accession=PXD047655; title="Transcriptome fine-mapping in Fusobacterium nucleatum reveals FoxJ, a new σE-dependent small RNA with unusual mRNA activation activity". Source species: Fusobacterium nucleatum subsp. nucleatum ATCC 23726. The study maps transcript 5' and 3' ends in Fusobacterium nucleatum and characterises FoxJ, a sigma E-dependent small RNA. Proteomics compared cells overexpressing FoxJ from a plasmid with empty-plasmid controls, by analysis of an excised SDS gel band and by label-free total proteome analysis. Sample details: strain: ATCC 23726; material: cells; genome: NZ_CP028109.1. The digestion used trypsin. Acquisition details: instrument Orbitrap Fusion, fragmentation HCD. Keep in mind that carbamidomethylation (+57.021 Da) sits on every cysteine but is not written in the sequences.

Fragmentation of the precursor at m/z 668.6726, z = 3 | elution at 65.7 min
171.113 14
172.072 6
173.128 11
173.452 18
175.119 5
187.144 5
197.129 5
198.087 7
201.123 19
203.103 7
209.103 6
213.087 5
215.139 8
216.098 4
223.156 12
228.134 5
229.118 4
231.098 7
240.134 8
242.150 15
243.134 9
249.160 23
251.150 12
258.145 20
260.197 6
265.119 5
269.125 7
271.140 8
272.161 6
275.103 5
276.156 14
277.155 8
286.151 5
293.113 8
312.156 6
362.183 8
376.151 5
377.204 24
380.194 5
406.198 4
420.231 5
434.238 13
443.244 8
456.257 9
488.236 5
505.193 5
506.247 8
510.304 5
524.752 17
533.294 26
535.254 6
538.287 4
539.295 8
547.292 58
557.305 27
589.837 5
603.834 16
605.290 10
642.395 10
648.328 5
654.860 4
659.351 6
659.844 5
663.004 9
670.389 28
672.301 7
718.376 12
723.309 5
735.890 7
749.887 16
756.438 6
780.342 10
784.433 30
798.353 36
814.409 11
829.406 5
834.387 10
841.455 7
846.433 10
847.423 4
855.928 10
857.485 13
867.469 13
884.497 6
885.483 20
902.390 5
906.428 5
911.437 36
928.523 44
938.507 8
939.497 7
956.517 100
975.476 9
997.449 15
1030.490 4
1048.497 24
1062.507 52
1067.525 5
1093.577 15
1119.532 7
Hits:
1. ERGITINTAHIEYETEK, high, 98%
Error: -0.0 ppm | Intensity explained: 69% | Bonds covered: 12 of 16 | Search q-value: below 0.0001 | From protein: Elongation factor Tu (tuf, Q8R603) | Neutral mass: 2002.996 Da | Order taken from the database: E1-R2, G3-I4, E12-Y13, E16-K17
Peak assignments: 276.156 -> y2 | 377.204 -> y3 | 506.247 -> y4 | 798.353 -> y6 | 911.437 -> y7 | 1048.497 -> y8 | 524.752 -> y8(2+) | 1119.532 -> y9 | 286.151 -> b2 | 456.257 -> b4 | 557.305 -> b5 | 670.389 -> b6 | 784.433 -> b7 | 885.483 -> b8 | 443.244 -> b8(2+) | 956.517 -> b9 | 1093.577 -> b10 | 547.292 -> b10(2+) | 603.834 -> b11(2+) | 749.887 -> b13(2+) | 814.409 -> b14(2+) | 258.145 -> y2-H2O | 488.236 -> y4-H2O | 780.342 -> y6-H2O | 1030.490 -> y8-H2O | 269.125 -> b2-NH3 | 539.295 -> b5-H2O | 867.469 -> b8-H2O | 434.238 -> b8-H2O(2+) | 938.507 -> b9-H2O | 939.497 -> b9-NH3 | 538.287 -> b10-H2O(2+) | 659.351 -> b12-H2O(2+) | 659.844 -> b12-NH3(2+) | 855.928 -> b15-H2O(2+) | 642.395 -> a6 | 756.438 -> a7 | 857.485 -> a8 | 928.523 -> a9 | 663.004 -> parent-NH3(3+) | 171.113 -> int GI | 187.144 -> int IT-CO | 197.129 -> int IT-H2O | 198.087 -> int NT-H2O | 203.103 -> int ET-CO | 209.103 -> int AH | 213.087 -> int ET-H2O | 215.139 -> int IT | 216.098 -> int NT | 223.156 -> int HI-CO | 228.134 -> int IN | 231.098 -> int ET | 243.134 -> int IE | 251.150 -> int HI | 265.119 -> int EY-CO | 272.161 -> int GIT | 275.103 -> int EY-H2O | 293.113 -> int EY | 362.183 -> int HIE-H2O | 380.194 -> int HIE | 406.198 -> int IEY